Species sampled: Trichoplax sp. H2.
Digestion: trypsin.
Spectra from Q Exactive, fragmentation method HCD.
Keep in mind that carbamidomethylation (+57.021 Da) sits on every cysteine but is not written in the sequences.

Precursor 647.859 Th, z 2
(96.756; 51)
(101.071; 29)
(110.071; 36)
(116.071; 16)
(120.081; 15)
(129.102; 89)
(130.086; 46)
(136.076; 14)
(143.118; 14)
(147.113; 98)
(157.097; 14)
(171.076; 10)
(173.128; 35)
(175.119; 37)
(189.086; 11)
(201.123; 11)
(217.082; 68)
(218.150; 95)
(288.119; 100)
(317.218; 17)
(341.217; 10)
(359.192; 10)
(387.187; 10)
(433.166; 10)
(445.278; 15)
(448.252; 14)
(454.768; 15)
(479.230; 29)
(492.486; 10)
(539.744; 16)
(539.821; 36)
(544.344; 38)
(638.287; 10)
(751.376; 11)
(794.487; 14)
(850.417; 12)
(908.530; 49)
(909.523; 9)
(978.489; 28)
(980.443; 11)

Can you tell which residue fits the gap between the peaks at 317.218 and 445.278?
The gap comes to 128.060. The residue that fits is glutamine (Q), residue mass 128.059.

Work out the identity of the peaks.
y1 +K (147.113), y2 +A (218.150), y3 +V (317.218), y4 +Q (445.278), y5 +V (544.344), y7 +HI (794.487), y8 +N (908.530), y8²⁺ (454.768), y10²⁺ +AV (539.821), b2 +TD (217.082), b3 +A (288.119), b4 +V (387.187), b6 +NH (638.287), b7 +I (751.376), y1-H2O (129.102), y1-NH3 (130.086), y2-NH3 (201.123), a2 (189.086), a4 (359.192), int IVQ (341.217), imm. Q (101.071), imm. H (110.071)

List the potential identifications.
TDAVNHIVQVAK - confident